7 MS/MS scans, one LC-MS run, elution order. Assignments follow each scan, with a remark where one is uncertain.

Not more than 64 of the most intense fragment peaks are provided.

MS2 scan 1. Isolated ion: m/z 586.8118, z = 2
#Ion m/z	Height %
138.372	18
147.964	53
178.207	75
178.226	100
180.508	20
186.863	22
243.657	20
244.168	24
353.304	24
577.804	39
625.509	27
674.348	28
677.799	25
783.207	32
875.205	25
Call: QKELAETEPK (0.60); or something unlisted (0.40)
Ions assigned: y2 at 244.168; precursor-H2O++ at 577.804; y6 at 674.348

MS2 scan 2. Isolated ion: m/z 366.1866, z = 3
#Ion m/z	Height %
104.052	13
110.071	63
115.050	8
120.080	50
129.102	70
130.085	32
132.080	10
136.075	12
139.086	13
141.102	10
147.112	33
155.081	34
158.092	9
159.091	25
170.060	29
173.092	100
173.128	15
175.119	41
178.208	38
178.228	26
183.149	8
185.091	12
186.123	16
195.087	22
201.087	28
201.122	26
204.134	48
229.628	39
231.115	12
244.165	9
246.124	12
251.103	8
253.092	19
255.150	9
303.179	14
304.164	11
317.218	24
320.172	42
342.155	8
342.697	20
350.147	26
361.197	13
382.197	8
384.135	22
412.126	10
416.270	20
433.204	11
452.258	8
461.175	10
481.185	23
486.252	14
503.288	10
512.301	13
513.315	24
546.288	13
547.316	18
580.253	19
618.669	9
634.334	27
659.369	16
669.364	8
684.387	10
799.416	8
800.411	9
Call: AEPDHMVLGK (0.95)
Ions assigned: immonium M at 104.052; immonium H at 110.071; y1-H2O at 129.102; y1-NH3 at 130.085; y1 at 147.112; a2 at 173.092; y2-H2O at 186.123; b2 at 201.087; y2 at 204.134; y3 at 317.218; y6++ at 342.697; int. PDH at 350.147; int. DHM at 384.135; int. PDHM at 481.185; int. PDHMV at 580.253; y6 at 684.387; y7 at 799.416

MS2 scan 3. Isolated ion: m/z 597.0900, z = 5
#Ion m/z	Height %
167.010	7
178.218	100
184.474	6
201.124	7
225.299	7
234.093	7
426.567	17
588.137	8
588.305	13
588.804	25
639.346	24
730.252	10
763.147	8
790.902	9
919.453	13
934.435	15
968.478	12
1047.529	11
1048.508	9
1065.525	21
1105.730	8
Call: unidentified

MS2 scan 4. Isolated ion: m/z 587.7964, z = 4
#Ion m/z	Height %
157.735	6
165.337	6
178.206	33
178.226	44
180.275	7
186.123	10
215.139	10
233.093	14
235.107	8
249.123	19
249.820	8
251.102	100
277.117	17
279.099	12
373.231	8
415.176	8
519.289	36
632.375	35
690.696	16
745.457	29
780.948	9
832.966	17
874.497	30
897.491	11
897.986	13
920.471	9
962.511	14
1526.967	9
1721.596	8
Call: none found

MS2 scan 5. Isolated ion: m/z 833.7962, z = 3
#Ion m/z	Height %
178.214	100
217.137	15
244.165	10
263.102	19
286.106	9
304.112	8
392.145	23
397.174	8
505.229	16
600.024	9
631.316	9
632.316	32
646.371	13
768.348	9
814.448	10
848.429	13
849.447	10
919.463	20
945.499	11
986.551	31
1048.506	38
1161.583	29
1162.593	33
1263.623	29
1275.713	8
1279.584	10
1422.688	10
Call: unassigned
A peptide near this m/z would explain some peaks: FDEILEASDGIMVAR/2 at m/z 833.41, with b2 at 263.102; b3 at 392.145; b4 at 505.229; y6 at 646.371; y8 at 848.429; y9 at 919.463; y10 at 1048.506

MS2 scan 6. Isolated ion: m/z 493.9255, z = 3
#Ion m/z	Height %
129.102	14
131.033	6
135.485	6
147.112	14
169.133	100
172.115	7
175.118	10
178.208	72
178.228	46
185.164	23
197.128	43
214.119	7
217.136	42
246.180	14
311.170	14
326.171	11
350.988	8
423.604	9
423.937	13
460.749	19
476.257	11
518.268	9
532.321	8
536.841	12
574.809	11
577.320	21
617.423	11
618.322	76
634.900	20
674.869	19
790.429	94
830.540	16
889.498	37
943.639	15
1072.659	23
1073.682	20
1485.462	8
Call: MLSLDFLDDVRR (0.98)
Ions assigned: y1 at 175.118; a2 at 217.136; y7++ at 460.749; y8++ at 518.268; y9++ at 574.809; y10++ at 618.322; y11++ at 674.869

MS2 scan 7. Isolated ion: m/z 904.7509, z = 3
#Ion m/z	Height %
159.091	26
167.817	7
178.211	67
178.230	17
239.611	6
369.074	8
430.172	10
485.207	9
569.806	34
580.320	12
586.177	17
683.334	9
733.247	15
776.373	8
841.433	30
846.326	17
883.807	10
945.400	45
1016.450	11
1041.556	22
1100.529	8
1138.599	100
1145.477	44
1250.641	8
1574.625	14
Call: unidentified

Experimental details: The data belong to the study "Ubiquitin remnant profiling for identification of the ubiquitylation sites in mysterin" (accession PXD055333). Source organism: Homo sapiens. The study maps ubiquitylation sites in the ubiquitin ligase mysterin by ubiquitin remnant (K-ε-GG) profiling. HEK293T cells transiently expressed FLAG-tagged wild-type mysterin or its RING finger, RZ finger, ATPase, or combined mutants, or an empty mock control, each in duplicate. The sample: strain: HEK293T; material: cells; genotype: mysterin RING finger and ATPase mutant (H4014N/K2426A/K2775A) overexpression; extract: K-ε-GG ubiquitin remnant peptide enrichment. Enzymatic digestion was performed using trypsin. Spectra from Orbitrap Fusion Lumos, fragmentation method HCD.